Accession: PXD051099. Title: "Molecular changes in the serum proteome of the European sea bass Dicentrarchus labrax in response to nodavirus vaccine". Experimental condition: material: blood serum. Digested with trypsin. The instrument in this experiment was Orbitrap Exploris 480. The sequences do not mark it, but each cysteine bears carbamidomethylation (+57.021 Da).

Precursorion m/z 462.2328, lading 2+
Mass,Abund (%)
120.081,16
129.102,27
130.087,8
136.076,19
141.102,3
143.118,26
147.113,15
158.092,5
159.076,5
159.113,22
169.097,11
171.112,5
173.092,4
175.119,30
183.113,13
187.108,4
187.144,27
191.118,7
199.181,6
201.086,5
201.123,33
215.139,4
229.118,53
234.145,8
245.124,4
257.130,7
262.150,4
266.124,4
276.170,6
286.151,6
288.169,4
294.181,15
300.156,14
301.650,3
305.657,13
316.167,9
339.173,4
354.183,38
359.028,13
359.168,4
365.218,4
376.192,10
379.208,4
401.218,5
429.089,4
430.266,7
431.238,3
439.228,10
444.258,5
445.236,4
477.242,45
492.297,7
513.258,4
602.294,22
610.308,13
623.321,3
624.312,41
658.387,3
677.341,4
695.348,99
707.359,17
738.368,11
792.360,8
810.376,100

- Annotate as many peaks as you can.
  {"F immonium": 120.081, "y1-NH3": 158.092, "y1": 175.119, "a2": 201.123, "b2": 229.118, "y2-NH3": 245.124, "y2": 262.150, "b3": 300.156, "y6-H2O^2": 339.173, "y3-NH3": 359.168, "y3": 376.192, "y4": 477.242, "y5": 624.312, "y6-H2O": 677.341, "y6": 695.348, "y7-H2O": 792.360, "y7": 810.376}

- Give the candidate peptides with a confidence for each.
  IDAFTNSR [99%]

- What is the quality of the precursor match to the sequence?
  Computed m/z 462.2327, giving +0.2 ppm error.

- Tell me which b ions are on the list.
  b2 and b3.